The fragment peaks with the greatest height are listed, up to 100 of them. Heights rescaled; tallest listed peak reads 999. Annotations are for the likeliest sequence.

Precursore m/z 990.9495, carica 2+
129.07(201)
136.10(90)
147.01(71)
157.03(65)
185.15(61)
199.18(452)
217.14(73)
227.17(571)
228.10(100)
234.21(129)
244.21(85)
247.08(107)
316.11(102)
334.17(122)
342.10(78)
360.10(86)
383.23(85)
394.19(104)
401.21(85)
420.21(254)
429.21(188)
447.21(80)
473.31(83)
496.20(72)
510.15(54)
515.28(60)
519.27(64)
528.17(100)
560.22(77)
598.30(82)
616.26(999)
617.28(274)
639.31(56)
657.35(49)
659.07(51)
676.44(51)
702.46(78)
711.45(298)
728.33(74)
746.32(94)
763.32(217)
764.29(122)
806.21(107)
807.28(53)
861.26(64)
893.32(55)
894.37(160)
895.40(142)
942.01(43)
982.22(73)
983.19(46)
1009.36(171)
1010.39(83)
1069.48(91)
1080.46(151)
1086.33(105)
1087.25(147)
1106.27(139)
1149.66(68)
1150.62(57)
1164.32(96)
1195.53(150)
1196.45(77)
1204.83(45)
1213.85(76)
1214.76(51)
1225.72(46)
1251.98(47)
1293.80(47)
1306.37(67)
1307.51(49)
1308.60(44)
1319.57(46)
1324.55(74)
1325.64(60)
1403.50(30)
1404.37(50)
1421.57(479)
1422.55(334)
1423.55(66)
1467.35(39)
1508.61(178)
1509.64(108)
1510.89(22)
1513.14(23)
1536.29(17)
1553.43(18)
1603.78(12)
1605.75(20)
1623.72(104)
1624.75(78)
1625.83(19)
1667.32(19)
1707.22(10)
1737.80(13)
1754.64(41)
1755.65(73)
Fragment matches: 129.07: y1-H2O | 147.01: y1 | 199.18: a2 | 217.14: y2-NH3 | 227.17: b2 | 234.21: y2 | 420.21: y4 | 473.31: b4 | 496.20: y9-H2O^2 | 519.27: y5 | 560.22: b5 | 598.30: y6-H2O or y11^2 | 616.26: y6 | 617.28: y6+i | 639.31: b6-H2O | 657.35: b6 | 711.45: y13^2 | 746.32: y7-NH3 | 763.32: y7 | 764.29: y7+i | 894.37: y8 | 1009.36: y9 | 1010.39: y9+i | 1069.48: b10-H2O | 1080.46: y10 | 1195.53: y11 | 1196.45: y11+i | 1324.55: y12 | 1325.64: y12+i | 1403.50: y13-H2O | 1421.57: y13 | 1422.55: y13+i | 1508.61: y14 | 1509.64: y14+i | 1605.75: y15-H2O | 1623.72: y15 | 1624.75: y15+i | 1754.64: y16
Likeliest peptide: ILMDSPEDADMFPVGESK (high, 99%)
Mods: none
Elemental formula: C85H133N19O31S2
Intensity explained: 62%
Bonds covered: 15 of 17
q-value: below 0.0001
Measured neutral mass: 1979.884 Da
Order not shown by the fragments: G15-E16

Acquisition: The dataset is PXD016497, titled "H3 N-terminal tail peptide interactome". The sample under study is from Xenopus laevis. Digestion: trypsin. How were the spectra acquired? On Orbitrap Fusion, using HCD. Fragments were measured at unit resolution, so match them within 0.5 m/z.